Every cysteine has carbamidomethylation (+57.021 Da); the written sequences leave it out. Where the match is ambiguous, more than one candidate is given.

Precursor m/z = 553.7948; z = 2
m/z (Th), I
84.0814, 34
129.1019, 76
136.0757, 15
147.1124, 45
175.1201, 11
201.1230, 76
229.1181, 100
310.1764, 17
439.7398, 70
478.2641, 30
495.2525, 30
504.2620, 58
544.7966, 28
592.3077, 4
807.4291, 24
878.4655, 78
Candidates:
* VEASKNPAYK - confident
Modifications: none
Elemental formula: C49H79N13O16
Monoisotopic mass: 1105.5768 Da
Precursor mass error: -1.6 ppm
Bond coverage: 7 of 9
Observed mass: 1105.575 Da
Marked peaks:
m/z 147.1124: y1
m/z 310.1764: y2
m/z 478.2641: y4
m/z 592.3077: y5
m/z 807.4291: y7
m/z 878.4655: y8
m/z 439.7398: y8^2
m/z 504.2620: y9^2
m/z 229.1181: b2
m/z 129.1019: y1-18
m/z 495.2525: y9-18^2
m/z 201.1230: a2
m/z 544.7966: prec-18^2
m/z 84.0814: imm(K-17)
m/z 136.0757: imm(Y)

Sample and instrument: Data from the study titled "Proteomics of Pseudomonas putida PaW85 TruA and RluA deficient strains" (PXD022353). The sample material stems from Pseudomonas putida KT2440. Sample conditions: strain: PaW85 (KT2440 isogenic); material: whole cells; genotype: rluA deletion; medium: M9 glucose + casamino acids; time: mid-log phase. Cleavage enzyme: trypsin. The peptides were measured on LTQ Orbitrap XL.